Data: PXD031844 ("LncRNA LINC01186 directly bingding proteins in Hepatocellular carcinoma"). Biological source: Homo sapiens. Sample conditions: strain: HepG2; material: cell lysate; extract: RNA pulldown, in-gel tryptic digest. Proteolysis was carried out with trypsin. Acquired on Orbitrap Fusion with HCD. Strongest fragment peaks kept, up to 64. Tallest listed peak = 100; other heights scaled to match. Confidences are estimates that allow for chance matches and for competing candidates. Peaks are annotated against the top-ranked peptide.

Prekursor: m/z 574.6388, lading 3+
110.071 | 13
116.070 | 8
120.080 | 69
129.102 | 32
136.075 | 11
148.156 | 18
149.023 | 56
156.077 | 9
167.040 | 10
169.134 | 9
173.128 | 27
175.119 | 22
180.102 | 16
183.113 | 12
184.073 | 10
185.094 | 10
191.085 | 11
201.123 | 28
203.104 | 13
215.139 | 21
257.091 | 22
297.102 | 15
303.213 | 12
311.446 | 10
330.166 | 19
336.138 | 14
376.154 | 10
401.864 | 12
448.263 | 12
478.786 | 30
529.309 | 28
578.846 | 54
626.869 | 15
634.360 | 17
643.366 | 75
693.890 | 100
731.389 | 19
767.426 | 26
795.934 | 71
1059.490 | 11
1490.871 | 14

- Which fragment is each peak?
  F immonium (120.080); internal VT-CO (173.128); y(1)+ (175.119); internal VT-H2O (183.113); internal VT (201.123); internal TEV (330.166); b(3)+ (336.138); y(9)++ (478.786); y(10)++ (529.309); y(11)++ (578.846); y(12)-H2O++ (634.360); y(12)++ (643.366); y(13)++ (693.890); y(14)++ (767.426); y(15)++ (795.934)

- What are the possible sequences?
  1. MGFTEVTPVTGASLRR, probability 99%

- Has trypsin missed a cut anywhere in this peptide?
  Yes, 1; the enzyme did not cut after R15.

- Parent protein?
  Double-stranded RNA-specific adenosine deaminase (ADAR, P55265), residues 802 to 817.

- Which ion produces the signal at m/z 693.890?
  That's y(13)++ at m/z 693.890, in other words the last 13 residues (TEVTPVTGASLRR), charge 2+.

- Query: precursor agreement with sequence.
  The m/z should be 574.6383 in theory, so the error is +0.9 ppm.